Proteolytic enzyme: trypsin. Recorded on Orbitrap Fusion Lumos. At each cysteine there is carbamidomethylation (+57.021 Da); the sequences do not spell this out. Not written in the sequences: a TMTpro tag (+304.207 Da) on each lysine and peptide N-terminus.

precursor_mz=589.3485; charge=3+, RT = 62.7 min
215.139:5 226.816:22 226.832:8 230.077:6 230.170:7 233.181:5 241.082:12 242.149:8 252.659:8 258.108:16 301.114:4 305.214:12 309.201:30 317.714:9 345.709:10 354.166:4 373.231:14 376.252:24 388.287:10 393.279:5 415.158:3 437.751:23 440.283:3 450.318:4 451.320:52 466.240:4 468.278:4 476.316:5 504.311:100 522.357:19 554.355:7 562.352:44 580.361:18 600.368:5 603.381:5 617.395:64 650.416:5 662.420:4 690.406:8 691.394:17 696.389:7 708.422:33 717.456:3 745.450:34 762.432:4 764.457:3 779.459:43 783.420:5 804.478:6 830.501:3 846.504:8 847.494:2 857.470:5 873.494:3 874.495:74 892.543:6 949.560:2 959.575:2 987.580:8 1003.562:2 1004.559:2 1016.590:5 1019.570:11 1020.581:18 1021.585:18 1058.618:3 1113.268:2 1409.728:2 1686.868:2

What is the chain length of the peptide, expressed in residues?
10 residues in total.

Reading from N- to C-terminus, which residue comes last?
Lysine (K)

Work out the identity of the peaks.
451.32 = y1, 580.36 = y2, 708.42 = y3, 779.46 = y4, 892.54 = y5, 1021.59 = y6, 376.25 = b1, 504.31 = b2, 617.40 = b3, 745.45 = b4, 874.50 = b5, 987.58 = b6, 1058.62 = b7, 562.35 = y2-H2O, 690.41 = y3-H2O, 691.39 = y3-NH3, 345.71 = y3-H2O 2+, 762.43 = y4-NH3, 1004.56 = y6-NH3, 600.37 = b3-NH3, 857.47 = b5-NH3, 476.32 = a2, 717.46 = a4, 846.50 = a5, 242.15 = internal-QL, 258.11 = internal-QE, 305.21 = whole tag

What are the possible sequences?
AQLQEIAQT[Formyl]K
Estimated confidence: fairly confident

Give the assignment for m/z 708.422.
m/z 708.422 is due to y3, that is, the last 3 residues (QTK), charge 1+.